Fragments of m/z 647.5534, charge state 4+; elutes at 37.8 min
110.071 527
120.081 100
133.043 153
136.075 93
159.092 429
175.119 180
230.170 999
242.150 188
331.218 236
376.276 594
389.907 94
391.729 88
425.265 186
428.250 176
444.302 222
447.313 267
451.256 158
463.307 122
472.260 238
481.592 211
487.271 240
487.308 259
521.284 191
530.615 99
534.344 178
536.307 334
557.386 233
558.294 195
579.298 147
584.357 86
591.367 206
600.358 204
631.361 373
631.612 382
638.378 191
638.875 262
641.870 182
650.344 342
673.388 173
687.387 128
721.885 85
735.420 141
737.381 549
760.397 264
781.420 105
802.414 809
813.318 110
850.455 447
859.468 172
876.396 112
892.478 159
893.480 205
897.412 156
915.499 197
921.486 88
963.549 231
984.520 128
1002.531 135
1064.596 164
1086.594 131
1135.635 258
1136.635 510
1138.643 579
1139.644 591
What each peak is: 175.119 is y1 +R; 813.318 is y6; 876.396 is y12++; 579.298 is b3 +[+229.1629]-EGY; 331.218 is a1; 110.071 is imm H; 133.043 is imm C(cam); 136.075 is imm Y; 159.092 is imm W; 230.170 is whole tag
Interpretation: [+229.1629]-EGYAWAEDK[+229.1629]EHC[+57.0215]EEYGR (90%)
Mods: a TMT 6/10/11-plex tag on the N-terminus, a TMT 6/10/11-plex tag on K9 and carbamidomethylation on C12 | Error: -0.2 ppm | Share of listed intensity explained: 19% | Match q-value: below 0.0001

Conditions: The analysed material came from Mus musculus. Proteins were proteolysed with trypsin. How were the spectra acquired? On Orbitrap Exploris 240, using HCD.